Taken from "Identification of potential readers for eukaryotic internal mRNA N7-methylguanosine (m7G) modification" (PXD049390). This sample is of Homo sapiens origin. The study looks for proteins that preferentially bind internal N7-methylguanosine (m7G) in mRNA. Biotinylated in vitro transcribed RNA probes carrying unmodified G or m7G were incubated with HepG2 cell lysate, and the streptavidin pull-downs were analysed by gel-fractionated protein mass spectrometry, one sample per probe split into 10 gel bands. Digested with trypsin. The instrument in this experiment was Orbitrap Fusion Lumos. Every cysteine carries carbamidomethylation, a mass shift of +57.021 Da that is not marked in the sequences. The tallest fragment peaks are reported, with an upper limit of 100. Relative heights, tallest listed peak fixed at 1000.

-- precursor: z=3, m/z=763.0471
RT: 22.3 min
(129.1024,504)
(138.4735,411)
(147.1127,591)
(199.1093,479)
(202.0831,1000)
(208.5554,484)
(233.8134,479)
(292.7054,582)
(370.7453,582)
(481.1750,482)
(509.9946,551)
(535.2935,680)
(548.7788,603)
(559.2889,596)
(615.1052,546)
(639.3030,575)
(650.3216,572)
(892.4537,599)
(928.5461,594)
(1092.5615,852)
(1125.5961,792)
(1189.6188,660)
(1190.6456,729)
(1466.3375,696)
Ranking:
1. SNVNNNPGSITPTVELN[Deamidated]GLAM[Oxidation]K - probable, 90%
PTMs: deamidation on N17 and oxidation on M21 | Chemical formula: C95H159N27O36S | Mass error: +1.4 ppm | Source protein: Double-stranded RNA-binding protein Staufen homolog 2 (STAU2, Q9NUL3) | Neutral mass: 2286.119 Da | Residues the ladder does not order: S1-N2, V3-T11, T13-V14, E15-L16, G18-M21
Fragment ions:
129.1024,y1-18
147.1127,y1
202.0831,b2
535.2935,y5
650.3216,y6
892.4537,y8
1092.5615,y10
1189.6188,y11